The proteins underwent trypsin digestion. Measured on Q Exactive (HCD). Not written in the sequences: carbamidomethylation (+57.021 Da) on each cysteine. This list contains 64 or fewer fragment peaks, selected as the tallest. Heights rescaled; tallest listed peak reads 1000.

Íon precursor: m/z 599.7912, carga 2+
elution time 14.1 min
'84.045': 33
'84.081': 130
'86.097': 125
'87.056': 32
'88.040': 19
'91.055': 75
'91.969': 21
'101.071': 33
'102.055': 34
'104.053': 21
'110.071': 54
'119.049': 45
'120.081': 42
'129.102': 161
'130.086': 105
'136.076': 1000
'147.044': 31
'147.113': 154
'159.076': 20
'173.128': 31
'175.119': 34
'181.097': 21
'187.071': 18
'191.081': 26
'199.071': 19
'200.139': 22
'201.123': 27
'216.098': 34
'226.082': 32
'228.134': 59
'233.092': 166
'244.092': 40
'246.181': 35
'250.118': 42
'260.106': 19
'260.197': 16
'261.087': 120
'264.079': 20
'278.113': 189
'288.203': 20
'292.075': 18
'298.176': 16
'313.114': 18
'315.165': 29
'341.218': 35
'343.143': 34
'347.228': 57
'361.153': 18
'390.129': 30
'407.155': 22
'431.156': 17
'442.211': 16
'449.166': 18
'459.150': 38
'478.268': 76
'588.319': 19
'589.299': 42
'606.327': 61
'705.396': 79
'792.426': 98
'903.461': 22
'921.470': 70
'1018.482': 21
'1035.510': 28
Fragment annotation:
mz,ion
147.11,y1
246.18,y2
347.23,y3
478.27,y4
606.33,y5
705.40,y6
792.43,y7
921.47,y8
1035.51,y9
278.11,b2
407.16,b3
129.10,y1-H2O
130.09,y1-NH3
588.32,y5-H2O
589.30,y5-NH3
903.46,y8-H2O
1018.48,y9-NH3
260.11,b2-H2O
261.09,b2-NH3
390.13,b3-NH3
250.12,a2
173.13,int. TV-CO
200.14,int. VQ-CO
201.12,int. TV
216.10,int. NE-CO
226.08,int. NE-H2O
228.13,int. VQ
244.09,int. NE
315.17,int. SVQ
343.14,int. QMT-H2O
361.15,int. QMT
84.05,imm. E-H2O
84.08,imm. K-NH3
87.06,imm. N
101.07,imm. Q
102.06,imm. E
104.05,imm. M
136.08,imm. Y
Peptide matches:
1. YNESVQMTVK, probability 99%
Modifications: none
Molecular formula: C51H83N13O18S
Theoretical neutral mass: 1197.5700 Da
Error: -1.8 ppm
Explained intensity: 76%
Bonds covered: 9 of 9
Order not shown by the fragments: none